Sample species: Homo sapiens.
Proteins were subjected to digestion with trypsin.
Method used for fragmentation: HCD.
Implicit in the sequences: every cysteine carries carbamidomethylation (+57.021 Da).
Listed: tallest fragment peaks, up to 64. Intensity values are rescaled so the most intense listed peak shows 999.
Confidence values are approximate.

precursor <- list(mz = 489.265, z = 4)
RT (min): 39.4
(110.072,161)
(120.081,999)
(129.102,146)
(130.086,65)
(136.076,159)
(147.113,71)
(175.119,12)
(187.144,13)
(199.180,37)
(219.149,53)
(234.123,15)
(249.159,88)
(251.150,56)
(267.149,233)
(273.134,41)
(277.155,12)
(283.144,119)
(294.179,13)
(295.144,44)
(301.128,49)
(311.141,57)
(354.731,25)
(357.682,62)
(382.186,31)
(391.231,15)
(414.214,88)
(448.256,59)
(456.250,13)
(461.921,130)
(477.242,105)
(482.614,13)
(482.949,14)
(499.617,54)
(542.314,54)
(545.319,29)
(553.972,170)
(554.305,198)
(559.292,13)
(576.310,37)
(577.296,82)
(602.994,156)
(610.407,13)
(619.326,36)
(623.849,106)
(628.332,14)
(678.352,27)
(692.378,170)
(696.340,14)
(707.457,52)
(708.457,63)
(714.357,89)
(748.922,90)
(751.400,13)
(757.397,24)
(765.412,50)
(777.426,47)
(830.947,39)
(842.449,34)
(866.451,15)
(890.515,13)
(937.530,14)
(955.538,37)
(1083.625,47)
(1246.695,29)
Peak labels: immonium H (110.072); immonium F (120.081); y1-18 (129.102); y1-17 (130.086); immonium Y (136.076); y1 (147.113); int. LH (251.150); a2 (267.149); int. HY-28 (273.134); y2-17 (277.155); int. FY-28 (283.144); y2 (294.179); b2 (295.144); int. HY (301.128); int. FY (311.141); y6^2 (357.682); y3 (391.231); int. YLH (414.214); y4 (448.256); y11^3 (461.921); y12^3 (499.617); y9^2 (542.314); y13^3 (553.972); y13^3 iso1 (554.305); y5-18 (559.292); y5 (577.296); y14^3 (602.994); y10^2 (623.849); y11^2 (692.378); y6-18 (696.340); y6 (714.357); y12^2 (748.922); y7 (842.449); y8-18 (937.530); y8 (955.538); y9 (1083.625); y10 (1246.695)
Assignment: FFYLHYKLKHEGPFK
Confidence: very strong
Mods: none
Formula: C99H136N22O20
Theoretical neutral mass: 1953.0301 Da
Bond coverage: 14 of 14
Source protein: Interleukin-17 receptor D (IL17RD, Q8NFM7)
Taxon: Homo sapiens
Precursor neutral mass: 1953.031 Da
Order taken from the database: none